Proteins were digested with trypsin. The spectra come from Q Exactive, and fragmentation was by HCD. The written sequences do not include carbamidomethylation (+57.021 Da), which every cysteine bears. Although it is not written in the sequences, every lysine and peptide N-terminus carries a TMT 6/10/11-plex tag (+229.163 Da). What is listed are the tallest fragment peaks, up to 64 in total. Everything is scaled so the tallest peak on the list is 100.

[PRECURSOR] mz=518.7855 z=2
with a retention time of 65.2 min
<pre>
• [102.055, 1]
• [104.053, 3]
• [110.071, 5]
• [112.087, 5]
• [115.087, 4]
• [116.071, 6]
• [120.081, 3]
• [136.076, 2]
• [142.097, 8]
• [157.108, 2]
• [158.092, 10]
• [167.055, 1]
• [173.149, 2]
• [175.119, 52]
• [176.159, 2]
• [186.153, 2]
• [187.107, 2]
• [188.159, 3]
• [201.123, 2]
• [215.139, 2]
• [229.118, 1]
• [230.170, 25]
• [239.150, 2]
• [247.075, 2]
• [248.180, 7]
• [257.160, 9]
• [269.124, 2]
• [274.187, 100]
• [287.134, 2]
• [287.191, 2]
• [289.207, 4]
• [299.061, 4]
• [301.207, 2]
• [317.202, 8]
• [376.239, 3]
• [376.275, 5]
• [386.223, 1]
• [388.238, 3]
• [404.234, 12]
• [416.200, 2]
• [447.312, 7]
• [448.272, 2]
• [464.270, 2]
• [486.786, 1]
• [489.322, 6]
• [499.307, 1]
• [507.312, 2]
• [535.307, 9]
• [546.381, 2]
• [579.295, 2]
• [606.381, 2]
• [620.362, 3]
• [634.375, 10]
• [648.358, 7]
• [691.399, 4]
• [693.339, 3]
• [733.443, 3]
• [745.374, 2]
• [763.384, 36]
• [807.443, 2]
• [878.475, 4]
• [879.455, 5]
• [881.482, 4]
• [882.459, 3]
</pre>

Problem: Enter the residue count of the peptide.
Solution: Number of residues: 7.

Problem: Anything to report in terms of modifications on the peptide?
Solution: No.

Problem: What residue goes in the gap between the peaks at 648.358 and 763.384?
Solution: The residue mass of aspartate (D) is 115.027, which matches the gap of 115.026.

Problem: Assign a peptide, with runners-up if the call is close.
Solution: {"SSIMDVR": "high, 90%"}

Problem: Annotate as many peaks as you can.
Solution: 104.053: immonium M | 112.087: immonium R-17 | 157.108: y1-18 | 158.092: y1-17 | 175.119: y1 | 201.123: SI internal | 230.170: intact tag | 247.075: MD internal | 257.160: y2-17 | 274.187: y2 | 289.207: a1 | 317.202: b1 | 376.239: a2 | 386.223: b2-18 | 404.234: b2 | 489.322: a3 | 499.307: b3-18 | 620.362: a4 | 648.358: b4 | 745.374: b5-18 | 763.384: b5